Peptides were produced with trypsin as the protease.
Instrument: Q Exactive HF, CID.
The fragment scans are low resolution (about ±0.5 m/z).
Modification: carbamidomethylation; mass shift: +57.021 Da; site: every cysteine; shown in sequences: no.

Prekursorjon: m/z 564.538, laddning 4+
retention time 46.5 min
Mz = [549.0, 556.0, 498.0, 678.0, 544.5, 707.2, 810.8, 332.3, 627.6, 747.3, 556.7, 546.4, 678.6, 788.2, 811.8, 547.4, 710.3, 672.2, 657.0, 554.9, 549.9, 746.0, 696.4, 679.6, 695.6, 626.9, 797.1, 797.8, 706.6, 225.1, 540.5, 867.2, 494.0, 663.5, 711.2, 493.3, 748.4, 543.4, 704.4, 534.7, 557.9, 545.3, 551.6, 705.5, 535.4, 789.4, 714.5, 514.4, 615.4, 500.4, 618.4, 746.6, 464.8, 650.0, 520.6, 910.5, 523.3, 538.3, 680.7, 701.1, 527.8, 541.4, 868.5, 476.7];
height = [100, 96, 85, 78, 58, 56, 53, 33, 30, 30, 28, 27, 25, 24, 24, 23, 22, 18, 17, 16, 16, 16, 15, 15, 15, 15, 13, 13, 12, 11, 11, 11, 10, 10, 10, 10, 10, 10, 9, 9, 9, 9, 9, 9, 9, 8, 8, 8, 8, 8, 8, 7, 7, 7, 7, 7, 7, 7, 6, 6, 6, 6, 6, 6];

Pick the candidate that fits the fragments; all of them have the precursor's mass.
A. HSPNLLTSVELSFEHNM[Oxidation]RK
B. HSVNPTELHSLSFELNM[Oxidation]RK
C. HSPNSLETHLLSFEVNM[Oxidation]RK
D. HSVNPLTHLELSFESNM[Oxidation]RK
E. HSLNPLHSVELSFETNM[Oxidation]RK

Answer: C, HSPNSLETHLLSFEVNM[Oxidation]RK. Matching b and y ions: 9 for A, 10 for B, 16 for C, 5 for D and 8 for E.

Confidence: very strong
Peak annotations: [(225.1, "b2"), (332.3, "y5 2+"), (498.0, "y12 3+"), (523.3, "b5"), (615.4, "b11 2+"), (626.9, "y10 2+"), (650.0, "b12-H2O 2+"), (663.5, "y5"), (678.0, "y17 3+"), (695.6, "y11 2+"), (746.0, "y12 2+"), (747.3, "b7-H2O"), (748.4, "b7-H2O isotope"), (797.1, "b14 2+"), (810.8, "y13 2+"), (867.2, "y14 2+"), (910.5, "y15 2+")]